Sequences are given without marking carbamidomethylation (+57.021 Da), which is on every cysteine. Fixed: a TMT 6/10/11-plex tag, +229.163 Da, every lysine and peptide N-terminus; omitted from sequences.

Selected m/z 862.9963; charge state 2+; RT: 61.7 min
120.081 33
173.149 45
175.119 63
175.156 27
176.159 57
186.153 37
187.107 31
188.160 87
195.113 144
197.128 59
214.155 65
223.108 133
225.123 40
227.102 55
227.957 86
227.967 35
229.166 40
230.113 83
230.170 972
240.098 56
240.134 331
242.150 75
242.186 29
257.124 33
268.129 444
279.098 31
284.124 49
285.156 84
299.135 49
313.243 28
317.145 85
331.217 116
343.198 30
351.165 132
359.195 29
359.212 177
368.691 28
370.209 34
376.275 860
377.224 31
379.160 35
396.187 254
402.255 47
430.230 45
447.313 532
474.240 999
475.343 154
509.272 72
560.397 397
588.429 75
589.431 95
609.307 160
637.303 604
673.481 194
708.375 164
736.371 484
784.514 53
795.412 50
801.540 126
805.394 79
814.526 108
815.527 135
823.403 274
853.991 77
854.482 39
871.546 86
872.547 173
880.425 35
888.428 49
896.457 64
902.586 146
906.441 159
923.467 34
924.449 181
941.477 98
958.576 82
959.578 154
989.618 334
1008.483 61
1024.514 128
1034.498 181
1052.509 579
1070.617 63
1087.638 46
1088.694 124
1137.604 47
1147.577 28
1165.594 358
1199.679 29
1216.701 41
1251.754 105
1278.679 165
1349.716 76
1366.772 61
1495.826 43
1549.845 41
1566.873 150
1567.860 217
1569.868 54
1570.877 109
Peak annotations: 187.107 [int. VS], 214.155 [int. QI-28], 230.113 [int. TQ], 230.170 [cleaved tag], 242.150 [int. QI], 279.098 [int. DY], 299.135 [int. STQ-18], 317.145 [int. STQ], 331.217 [a1], 343.198 [int. TQI], 359.212 [b1], 376.275 [y1], 430.230 [int. STQI], 447.313 [y2], 474.240 [b2], 560.397 [y3], 609.307 [a3], 637.303 [b3], 673.481 [y4], 708.375 [a4], 736.371 [b4], 784.514 [y5-17], 795.412 [a5], 801.540 [y5], 805.394 [b5-18], 823.403 [b5], 853.991 [parent-18^2], 854.482 [parent-17^2], 896.457 [a6], 902.586 [y6], 906.441 [b6-18], 924.449 [b6], 989.618 [y7], 1024.514 [a7], 1034.498 [b7-18], 1052.509 [b7], 1088.694 [y8], 1137.604 [a8], 1147.577 [b8-18], 1165.594 [b8], 1251.754 [y9], 1278.679 [b9], 1349.716 [b10], 1366.772 [y10]
Best hit: EDYVSTQIIAK
P(correct): 99%
Monoisotopic mass: 1723.9762 Da | Precursor error: +1.1 ppm | Matched intensity: 67% | Cleavages seen: 10 of 10 | Source protein: GH11341p (Rpn5, Q9V3Z4) | Location: 197-207 | Protein's organism: Drosophila melanogaster

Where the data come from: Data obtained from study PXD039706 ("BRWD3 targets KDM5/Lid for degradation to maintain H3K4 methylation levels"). Species of origin: Drosophila melanogaster. Sample details: material: embryos; time: 18-24 h after egg laying; extract: anti-HA immunoprecipitation; mixed conditions: BRWD3-HA IP and Oregon-R control IP, 3 replicates each. Proteolysis was carried out with trypsin. Peptides were fragmented with HCD and the spectra were recorded on Orbitrap Fusion.